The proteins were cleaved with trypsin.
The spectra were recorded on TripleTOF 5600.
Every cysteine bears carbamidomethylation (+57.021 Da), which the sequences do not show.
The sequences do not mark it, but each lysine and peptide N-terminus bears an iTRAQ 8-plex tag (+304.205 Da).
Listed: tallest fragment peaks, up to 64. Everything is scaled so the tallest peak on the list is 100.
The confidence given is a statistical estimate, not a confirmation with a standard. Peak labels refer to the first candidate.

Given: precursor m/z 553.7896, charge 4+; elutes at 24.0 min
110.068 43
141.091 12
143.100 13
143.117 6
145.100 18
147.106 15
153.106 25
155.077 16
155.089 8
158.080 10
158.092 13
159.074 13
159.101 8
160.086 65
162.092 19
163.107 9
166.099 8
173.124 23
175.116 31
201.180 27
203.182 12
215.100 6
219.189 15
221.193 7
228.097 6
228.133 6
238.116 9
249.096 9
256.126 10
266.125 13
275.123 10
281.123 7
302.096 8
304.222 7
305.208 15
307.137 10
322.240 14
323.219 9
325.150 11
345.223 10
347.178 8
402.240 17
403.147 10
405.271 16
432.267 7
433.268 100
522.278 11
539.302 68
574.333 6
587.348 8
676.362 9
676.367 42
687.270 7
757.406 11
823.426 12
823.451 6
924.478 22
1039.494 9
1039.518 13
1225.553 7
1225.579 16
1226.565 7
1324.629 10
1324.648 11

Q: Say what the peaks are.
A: 175.116 [y1 +R], 402.240 [y3 +QV], 539.302 [y4 +H], 676.362 [y5 +H], 823.426 [y6 +F], 924.478 [y7 +T], 1039.518 [y8 +D], 347.178 [y8³⁺], 1225.579 [y10 +DA], 1324.648 [y11 +V], 433.268 [b1 +Q], 587.348 [b3 +PG], 158.092 [y1-NH3], 522.278 [y4-NH3], 757.406 [b5-H2O], 405.271 [a1], 302.096 [DAD internal], 403.147 [DADT internal]

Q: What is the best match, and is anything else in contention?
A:
#1 QPGTSLVDADTFHHQVR, very strong, 99%

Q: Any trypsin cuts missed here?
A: None were missed.

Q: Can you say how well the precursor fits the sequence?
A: theoretical_mz=553.7908; error=-2.1 ppm.

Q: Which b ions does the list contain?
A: b1 and b3.

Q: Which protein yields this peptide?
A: Emerin (Emd, O08579), residues 120 to 136.